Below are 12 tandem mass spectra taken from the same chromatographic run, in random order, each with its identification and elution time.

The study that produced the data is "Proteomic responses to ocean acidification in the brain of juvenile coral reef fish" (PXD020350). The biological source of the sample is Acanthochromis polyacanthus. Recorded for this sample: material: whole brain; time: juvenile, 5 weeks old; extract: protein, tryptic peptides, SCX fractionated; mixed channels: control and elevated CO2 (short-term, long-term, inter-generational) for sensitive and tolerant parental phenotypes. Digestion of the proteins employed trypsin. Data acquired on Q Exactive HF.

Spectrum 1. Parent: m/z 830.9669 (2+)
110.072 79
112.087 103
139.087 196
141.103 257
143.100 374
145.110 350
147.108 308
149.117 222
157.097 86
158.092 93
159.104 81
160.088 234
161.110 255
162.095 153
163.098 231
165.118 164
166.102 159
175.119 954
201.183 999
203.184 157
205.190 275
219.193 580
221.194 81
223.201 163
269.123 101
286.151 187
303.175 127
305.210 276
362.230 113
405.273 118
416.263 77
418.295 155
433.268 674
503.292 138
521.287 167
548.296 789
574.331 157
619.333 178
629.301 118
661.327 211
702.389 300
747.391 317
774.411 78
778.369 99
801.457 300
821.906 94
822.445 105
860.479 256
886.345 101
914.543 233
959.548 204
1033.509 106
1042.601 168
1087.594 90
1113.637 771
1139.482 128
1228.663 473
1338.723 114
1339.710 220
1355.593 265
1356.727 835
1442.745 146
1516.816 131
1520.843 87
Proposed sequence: [+304.2054]-QDAQLVQASIQR
Assignment confidence: 0.99
Ion assignments: {"y1": 175.119, "y2": 303.175, "y3": 416.263, "y4": 503.292, "y5": 574.331, "y6": 702.389, "y7": 801.457, "y8": 914.543, "y9": 1042.601, "y10": 1113.637, "y11": 1228.663, "b1": 433.268, "b2": 548.296, "b3": 619.333, "b4": 747.391, "b5": 860.479, "b6": 959.548, "b7": 1087.594, "y1-17": 158.092, "y2-17": 286.151, "a1": 405.273, "precursor-17^2": 822.445, "R-17 immonium": 112.087, "cleaved tag": 305.210}
Recorded at 20.5 min

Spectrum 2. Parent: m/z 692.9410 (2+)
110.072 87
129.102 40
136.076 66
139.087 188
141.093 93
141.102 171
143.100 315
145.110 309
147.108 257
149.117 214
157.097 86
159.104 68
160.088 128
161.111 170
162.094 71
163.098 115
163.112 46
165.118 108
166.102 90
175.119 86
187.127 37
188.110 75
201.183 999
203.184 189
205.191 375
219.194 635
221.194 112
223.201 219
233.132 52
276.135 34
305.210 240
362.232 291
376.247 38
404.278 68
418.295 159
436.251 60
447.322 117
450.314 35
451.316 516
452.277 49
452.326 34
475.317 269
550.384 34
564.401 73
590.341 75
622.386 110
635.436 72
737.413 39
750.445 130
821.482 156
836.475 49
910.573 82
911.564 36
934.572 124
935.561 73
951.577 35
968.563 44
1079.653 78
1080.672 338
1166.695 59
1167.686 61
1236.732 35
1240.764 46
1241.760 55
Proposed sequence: [+304.2054]-GIFQALK[+304.2054]
Assignment confidence: 0.99
Ion assignments: {"y1": 451.316, "y2": 564.401, "y3": 635.436, "y5": 910.573, "b1": 362.232, "b2": 475.317, "b3": 622.386, "b4": 750.445, "b5": 821.482, "b6": 934.572, "a2": 447.322, "cleaved tag": 305.210}
Recorded at 26.5 min

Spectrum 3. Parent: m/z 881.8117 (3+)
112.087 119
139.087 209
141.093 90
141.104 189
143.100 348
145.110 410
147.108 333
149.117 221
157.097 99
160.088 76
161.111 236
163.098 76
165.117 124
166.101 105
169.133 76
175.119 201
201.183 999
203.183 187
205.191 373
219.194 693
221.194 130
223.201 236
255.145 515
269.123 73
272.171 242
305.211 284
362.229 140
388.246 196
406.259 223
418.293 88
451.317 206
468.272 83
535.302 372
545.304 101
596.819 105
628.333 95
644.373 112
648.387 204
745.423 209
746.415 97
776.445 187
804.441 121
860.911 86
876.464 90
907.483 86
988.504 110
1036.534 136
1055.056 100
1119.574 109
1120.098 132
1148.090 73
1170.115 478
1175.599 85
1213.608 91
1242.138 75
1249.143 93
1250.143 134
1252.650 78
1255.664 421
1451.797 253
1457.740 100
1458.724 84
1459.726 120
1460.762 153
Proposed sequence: [+304.2054]-TELQMERPVPGLNETVATTPR
Assignment confidence: 0.90
Ion assignments: {"y1": 175.119, "y2": 272.171, "y5": 545.304, "y6": 644.373, "y7": 745.423, "y9": 988.504, "y12": 1255.664, "y12^2": 628.333, "y14": 1451.797, "y15^2": 804.441, "y19^2": 1055.056, "y20^2": 1119.574, "b1": 406.259, "b2": 535.302, "b3": 648.387, "b4": 776.445, "b5": 907.483, "b6": 1036.534, "b7^2": 596.819, "y2-17": 255.145, "b7-17": 1175.599, "b13-18^2": 876.464, "R-17 immonium": 112.087, "cleaved tag": 305.211}
Recorded at 24.6 min

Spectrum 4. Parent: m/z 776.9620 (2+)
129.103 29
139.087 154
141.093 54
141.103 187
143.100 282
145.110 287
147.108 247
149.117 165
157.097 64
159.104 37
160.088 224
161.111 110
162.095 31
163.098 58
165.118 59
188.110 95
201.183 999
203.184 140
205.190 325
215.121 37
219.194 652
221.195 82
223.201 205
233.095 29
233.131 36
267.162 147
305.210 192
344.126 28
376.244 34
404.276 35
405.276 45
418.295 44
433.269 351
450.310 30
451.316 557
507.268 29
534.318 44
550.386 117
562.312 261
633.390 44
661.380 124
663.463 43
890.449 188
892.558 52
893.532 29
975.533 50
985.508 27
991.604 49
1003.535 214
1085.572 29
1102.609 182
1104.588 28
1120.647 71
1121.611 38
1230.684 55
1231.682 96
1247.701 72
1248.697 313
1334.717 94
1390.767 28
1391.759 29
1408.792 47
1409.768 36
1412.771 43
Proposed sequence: [+304.2054]-QEVDNLVK[+304.2054]
Assignment confidence: 0.99
Ion assignments: {"y1": 451.316, "y2": 550.386, "y3": 663.463, "y6": 991.604, "y7": 1120.647, "b1": 433.269, "b2": 562.312, "b3": 661.380, "b5": 890.449, "b6": 1003.535, "b7": 1102.609, "b7-17": 1085.572, "a1": 405.276, "a2": 534.318, "a3": 633.390, "a6": 975.533, "cleaved tag": 305.210}
Recorded at 19.1 min

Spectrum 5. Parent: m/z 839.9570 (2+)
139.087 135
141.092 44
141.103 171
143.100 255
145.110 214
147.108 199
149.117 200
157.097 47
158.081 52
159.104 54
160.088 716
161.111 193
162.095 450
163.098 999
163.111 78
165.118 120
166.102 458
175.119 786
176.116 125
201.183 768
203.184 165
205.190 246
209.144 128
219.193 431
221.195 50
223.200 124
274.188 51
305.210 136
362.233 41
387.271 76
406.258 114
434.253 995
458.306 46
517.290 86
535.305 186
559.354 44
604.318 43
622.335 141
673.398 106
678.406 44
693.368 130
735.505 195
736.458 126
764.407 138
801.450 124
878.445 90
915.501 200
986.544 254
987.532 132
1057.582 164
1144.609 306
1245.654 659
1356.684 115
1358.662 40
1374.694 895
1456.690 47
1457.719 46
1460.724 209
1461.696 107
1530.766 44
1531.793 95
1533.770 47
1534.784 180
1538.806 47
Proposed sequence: [+304.2054]-ETSAANQNTALVR
Assignment confidence: 0.99
Ion assignments: {"y1": 175.119, "y2": 274.188, "y3": 387.271, "y4": 458.306, "y5": 559.354, "y6": 673.398, "y7": 801.450, "y8": 915.501, "y9": 986.544, "y10": 1057.582, "y11": 1144.609, "y12": 1245.654, "b1": 434.253, "b2": 535.305, "b3": 622.335, "b4": 693.368, "b5": 764.407, "b6": 878.445, "b2-18": 517.290, "b3-18": 604.318, "a1": 406.258, "cleaved tag": 305.210}
Recorded at 13.8 min

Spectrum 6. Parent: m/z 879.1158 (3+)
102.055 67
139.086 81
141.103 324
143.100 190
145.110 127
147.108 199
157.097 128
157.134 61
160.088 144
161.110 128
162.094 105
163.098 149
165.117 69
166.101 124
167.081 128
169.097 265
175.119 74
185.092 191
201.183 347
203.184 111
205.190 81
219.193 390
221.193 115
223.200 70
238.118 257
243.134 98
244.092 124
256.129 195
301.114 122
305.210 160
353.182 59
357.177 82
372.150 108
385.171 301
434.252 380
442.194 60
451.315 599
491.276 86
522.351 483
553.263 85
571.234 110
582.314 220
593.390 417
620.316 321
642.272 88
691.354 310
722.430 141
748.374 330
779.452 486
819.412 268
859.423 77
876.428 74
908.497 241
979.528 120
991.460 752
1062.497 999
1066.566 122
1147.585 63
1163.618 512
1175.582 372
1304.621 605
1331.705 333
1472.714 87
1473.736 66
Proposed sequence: [+304.2054]-EGEAGAGDAIEPAPSAEGEAAK[+304.2054]
Assignment confidence: 0.99
Ion assignments: {"y1": 451.315, "y2": 522.351, "y3": 593.390, "y4": 722.430, "y5": 779.452, "y6": 908.497, "y7": 979.528, "y8": 1066.566, "y9": 1163.618, "y9^2": 582.314, "y11": 1331.705, "b1": 434.252, "b2": 491.276, "b3": 620.316, "b4": 691.354, "b5": 748.374, "b6": 819.412, "b7": 876.428, "b8": 991.460, "b9": 1062.497, "b10": 1175.582, "b11": 1304.621, "b13": 1472.714, "a10": 1147.585, "int(PA-28)": 141.103, "int(PS-28)": 157.097, "int(PS-18)": 167.081, "int(PA)": 169.097, "int(PS)": 185.092, "int(APS-18)": 238.118, "int(IE)": 243.134, "int(AGD)": 244.092, "int(APS)": 256.129, "int(GAGD)": 301.114, "int(PAPS)": 353.182, "int(GDAI)": 357.177, "int(PSAE)": 385.171, "int(PSAEG)": 442.194, "int(PAPSAE)": 553.263, "int(PSAEGE)": 571.234, "E immonium": 102.055, "cleaved tag": 305.210}
Recorded at 19.0 min

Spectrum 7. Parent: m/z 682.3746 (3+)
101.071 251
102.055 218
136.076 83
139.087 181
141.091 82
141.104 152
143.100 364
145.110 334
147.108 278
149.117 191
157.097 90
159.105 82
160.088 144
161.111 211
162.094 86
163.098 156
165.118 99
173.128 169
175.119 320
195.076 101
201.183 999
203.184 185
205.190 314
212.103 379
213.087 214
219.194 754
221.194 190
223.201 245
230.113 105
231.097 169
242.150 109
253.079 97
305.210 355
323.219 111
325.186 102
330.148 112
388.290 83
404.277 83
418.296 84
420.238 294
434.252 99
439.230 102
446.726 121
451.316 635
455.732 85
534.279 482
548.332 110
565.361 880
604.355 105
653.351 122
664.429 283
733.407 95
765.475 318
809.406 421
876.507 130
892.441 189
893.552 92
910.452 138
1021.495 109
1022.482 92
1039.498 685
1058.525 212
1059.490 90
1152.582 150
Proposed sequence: [+304.2054]-DNFQTEIQTVNK[+304.2054]
Assignment confidence: 0.99
Ion assignments: {"y1": 451.316, "y2": 565.361, "y3": 664.429, "y4": 765.475, "b1": 420.238, "b2": 534.279, "b4": 809.406, "b5": 910.452, "b6": 1039.498, "b7": 1152.582, "y2-17": 548.332, "y5-17": 876.507, "b5-18": 892.441, "b6-18": 1021.495, "b6-17": 1022.482, "a3": 653.351, "Q immonium": 101.071, "E immonium": 102.055, "cleaved tag": 305.210}
Recorded at 22.3 min

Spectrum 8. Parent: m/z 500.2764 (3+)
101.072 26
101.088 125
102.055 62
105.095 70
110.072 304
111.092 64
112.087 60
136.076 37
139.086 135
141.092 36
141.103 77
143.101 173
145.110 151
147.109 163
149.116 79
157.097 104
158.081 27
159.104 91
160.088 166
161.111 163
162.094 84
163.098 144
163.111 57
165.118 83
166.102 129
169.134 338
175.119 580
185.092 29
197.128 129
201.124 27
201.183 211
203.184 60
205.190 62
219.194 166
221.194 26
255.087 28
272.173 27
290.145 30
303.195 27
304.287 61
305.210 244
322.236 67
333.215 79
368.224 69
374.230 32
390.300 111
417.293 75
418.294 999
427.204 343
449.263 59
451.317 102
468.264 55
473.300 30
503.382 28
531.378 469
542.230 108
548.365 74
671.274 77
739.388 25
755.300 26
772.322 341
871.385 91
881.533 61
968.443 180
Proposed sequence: [+304.2054]-LIPVTEDHDR
Assignment confidence: 0.99
Ion assignments: {"y1": 175.119, "y2": 290.145, "y3": 427.204, "y4": 542.230, "y5": 671.274, "y6": 772.322, "y7": 871.385, "y8": 968.443, "b1": 418.294, "b2": 531.378, "y6-17": 755.300, "a1": 390.300, "a2": 503.382, "int(PV-28)": 169.134, "int(PV)": 197.128, "int(VT)": 201.124, "E immonium": 102.055, "H immonium": 110.072, "R-17 immonium": 112.087, "cleaved tag": 305.210}
Recorded at 17.8 min

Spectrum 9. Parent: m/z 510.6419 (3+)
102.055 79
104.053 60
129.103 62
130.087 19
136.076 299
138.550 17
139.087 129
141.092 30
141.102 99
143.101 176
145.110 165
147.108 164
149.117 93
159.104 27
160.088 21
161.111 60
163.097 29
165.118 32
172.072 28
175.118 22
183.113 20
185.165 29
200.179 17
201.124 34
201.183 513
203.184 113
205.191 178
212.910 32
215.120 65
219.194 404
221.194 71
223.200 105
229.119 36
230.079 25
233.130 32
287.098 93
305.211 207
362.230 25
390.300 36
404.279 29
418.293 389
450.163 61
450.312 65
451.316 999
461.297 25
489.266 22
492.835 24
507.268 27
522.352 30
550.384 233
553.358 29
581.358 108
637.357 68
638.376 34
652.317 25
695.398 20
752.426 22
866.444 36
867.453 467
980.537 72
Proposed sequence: [+304.2054]-LYGGGDLVK[+304.2054]
Assignment confidence: 0.99
Ion assignments: {"y1": 451.316, "y2": 550.384, "b1": 418.293, "b2": 581.358, "b3": 638.376, "b4": 695.398, "b5": 752.426, "b6": 867.453, "b7": 980.537, "a1": 390.300, "a2": 553.358, "int(GGG)": 172.072, "int(DL-28)": 201.124, "int(DL)": 229.119, "int(GGGD)": 287.098, "Y immonium": 136.076, "cleaved tag": 305.211}
Recorded at 23.1 min

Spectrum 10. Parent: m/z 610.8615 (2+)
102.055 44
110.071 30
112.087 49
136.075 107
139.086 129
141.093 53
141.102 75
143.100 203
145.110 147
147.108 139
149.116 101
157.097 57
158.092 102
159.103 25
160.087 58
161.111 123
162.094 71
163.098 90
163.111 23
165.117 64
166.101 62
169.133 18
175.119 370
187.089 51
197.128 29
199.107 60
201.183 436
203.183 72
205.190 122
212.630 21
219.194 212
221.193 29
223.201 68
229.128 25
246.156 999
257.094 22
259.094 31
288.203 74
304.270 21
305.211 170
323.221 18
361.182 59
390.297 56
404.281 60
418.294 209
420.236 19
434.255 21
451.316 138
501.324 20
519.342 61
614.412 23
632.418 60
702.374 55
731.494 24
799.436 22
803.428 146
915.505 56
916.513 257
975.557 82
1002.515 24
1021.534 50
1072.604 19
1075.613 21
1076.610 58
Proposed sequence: [+304.2054]-ITLVEDAR
Assignment confidence: 0.99
Ion assignments: {"y1": 175.119, "y2": 246.156, "y3": 361.182, "y6": 702.374, "y7": 803.428, "b1": 418.294, "b2": 519.342, "b3": 632.418, "b4": 731.494, "b6": 975.557, "y1-17": 158.092, "y2-17": 229.128, "b2-18": 501.324, "b3-18": 614.412, "a1": 390.297, "E immonium": 102.055, "R-17 immonium": 112.087, "cleaved tag": 305.211}
Recorded at 24.2 min

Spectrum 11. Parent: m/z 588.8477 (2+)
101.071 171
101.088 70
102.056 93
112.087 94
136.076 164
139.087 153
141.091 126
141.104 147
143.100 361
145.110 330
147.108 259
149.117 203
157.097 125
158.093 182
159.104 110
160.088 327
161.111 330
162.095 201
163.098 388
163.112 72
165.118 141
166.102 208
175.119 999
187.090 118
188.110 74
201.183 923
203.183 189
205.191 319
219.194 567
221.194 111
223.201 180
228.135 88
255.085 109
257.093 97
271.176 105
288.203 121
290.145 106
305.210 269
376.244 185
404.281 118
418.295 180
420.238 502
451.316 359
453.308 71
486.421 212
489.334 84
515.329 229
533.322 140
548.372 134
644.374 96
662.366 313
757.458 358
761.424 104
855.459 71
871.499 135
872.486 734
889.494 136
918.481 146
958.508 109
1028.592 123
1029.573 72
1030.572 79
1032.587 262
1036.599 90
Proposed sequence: [+304.2054]-DIEVQIR
Assignment confidence: 0.99
Ion assignments: {"y1": 175.119, "y2": 288.203, "y4": 515.329, "y5": 644.374, "y6": 757.458, "b1": 420.238, "b2": 533.322, "b3": 662.366, "b5": 889.494, "y1-17": 158.093, "y2-17": 271.176, "Q immonium": 101.071, "E immonium": 102.056, "R-17 immonium": 112.087, "cleaved tag": 305.210}
Recorded at 19.8 min

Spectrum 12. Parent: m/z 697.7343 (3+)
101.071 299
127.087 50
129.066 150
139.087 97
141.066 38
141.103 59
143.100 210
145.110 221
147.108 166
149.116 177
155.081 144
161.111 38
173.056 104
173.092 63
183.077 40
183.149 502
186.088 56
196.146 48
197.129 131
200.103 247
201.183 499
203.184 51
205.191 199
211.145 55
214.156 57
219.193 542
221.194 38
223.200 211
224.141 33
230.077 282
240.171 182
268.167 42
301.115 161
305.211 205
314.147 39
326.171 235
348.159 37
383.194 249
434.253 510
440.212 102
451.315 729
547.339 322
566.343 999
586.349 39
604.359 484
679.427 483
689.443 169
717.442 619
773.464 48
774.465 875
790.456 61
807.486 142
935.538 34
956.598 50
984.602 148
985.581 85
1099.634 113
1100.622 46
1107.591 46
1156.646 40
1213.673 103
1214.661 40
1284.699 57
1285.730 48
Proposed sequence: [+304.2054]-ELGLGPIDGGAQIDK[+304.2054]
Assignment confidence: 0.99
Ion assignments: {"y1": 451.315, "y2": 566.343, "y3": 679.427, "y4": 807.486, "y6": 935.538, "y8": 1107.591, "b1": 434.253, "b2": 547.339, "b3": 604.359, "b4": 717.442, "b5": 774.465, "b7": 984.602, "b8": 1099.634, "b9": 1156.646, "b10": 1213.673, "b11": 1284.699, "y4-17": 790.456, "b3-18": 586.349, "a4": 689.443, "int(GP-28)": 127.087, "int(GA)": 129.066, "int(GP)": 155.081, "int(DG)": 173.056, "int(PI-28)": 183.149, "int(GGA)": 186.088, "int(AQ)": 200.103, "int(PI)": 211.145, "int(DGG)": 230.077, "int(LGP)": 268.167, "int(DGGA)": 301.115, "int(GGAQ)": 314.147, "int(PID)": 326.171, "int(GPID)": 383.194, "int(PIDGG)": 440.212, "Q immonium": 101.071, "cleaved tag": 305.211}
Recorded at 28.0 min